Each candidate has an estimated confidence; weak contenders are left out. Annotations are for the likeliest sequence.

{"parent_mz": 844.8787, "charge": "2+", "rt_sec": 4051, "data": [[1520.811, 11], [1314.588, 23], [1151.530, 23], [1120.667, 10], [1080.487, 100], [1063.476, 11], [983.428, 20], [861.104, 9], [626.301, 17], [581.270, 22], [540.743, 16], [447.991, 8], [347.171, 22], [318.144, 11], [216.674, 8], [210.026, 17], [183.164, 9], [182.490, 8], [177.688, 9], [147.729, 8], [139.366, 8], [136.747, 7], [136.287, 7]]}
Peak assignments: 626.30 [y5], 983.43 [y8 +PME], 1080.49 [y9 +P], 540.74 [y9(2+)], 1151.53 [y10 +A], 1314.59 [y11 +Y], 1063.48 [b10], 318.14 [PGY internal]
Candidates: {"GPGYYAPPMEGEHQR": "very likely, 90%"}
Mods: none | Molecular formula: C74H105N21O23S | Error: +0.9 ppm | Intensity explained: 58% | Bonds covered: 5 of 14 | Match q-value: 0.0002 | Precursor neutral mass: 1687.743 Da

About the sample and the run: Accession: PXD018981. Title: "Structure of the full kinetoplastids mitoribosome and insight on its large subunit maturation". Species listed for the study: Leishmania tarentolae and Trypanosoma cruzi cruzi. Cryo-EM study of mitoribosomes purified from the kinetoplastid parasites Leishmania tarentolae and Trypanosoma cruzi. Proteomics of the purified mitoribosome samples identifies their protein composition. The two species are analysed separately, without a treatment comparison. Protease for the digest: trypsin. These spectra were measured on Q Exactive.